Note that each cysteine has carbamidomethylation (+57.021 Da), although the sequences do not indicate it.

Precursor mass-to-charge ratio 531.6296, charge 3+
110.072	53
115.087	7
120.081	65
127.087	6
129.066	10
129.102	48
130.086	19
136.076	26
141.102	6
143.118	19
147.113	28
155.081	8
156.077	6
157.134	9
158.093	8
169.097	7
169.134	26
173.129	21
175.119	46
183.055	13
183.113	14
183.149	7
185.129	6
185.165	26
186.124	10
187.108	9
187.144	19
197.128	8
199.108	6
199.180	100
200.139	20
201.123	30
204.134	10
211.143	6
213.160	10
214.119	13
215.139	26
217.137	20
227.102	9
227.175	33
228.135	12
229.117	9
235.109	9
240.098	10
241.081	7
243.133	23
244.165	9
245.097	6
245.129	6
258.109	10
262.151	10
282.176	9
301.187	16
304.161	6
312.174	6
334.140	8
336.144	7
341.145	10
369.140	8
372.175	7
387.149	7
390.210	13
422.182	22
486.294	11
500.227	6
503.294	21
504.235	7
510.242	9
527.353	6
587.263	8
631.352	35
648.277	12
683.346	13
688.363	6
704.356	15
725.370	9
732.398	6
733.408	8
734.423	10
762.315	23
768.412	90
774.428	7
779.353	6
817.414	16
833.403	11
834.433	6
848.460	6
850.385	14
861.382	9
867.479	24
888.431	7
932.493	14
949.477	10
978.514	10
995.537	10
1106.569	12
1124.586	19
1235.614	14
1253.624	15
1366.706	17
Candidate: LLLEEQVHQLQSR
Reliability: 0.99
Modifications: none; Calculated mass: 1591.8682 Da; Precursor mass error: -0.8 ppm; Intensity explained: 35%; Measured neutral mass: 1591.867 Da
Assignments: 199.18 a2, 768.41 y6, 110.07 immonium H, 175.12 y1, 631.35 y5, 227.18 b2, 867.48 y7, 503.29 y4, 1124.59 y9, 1366.71 y11, 1253.62 y10, 1235.61 y10-H2O, 390.21 y3, 1106.57 y9-H2O, 995.54 y8, 262.15 y2, 978.51 y8-NH3, 158.09 y1-NH3, 369.14 int. EEQ-H2O, 387.15 int. EEQ, 372.18 int. LEE

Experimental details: Species listed for the study: Spodoptera frugiperda and Trichoplusia ni. Experimental condition: strain: Sf21; material: cells; extract: tryptic peptides, high pH reversed-phase prefractionated; method: MaxQuant Andromeda peak list, HCD FTMS. Peptides were produced with trypsin as the protease. Fragments with a clear isotope pattern were recalculated as singly charged ions.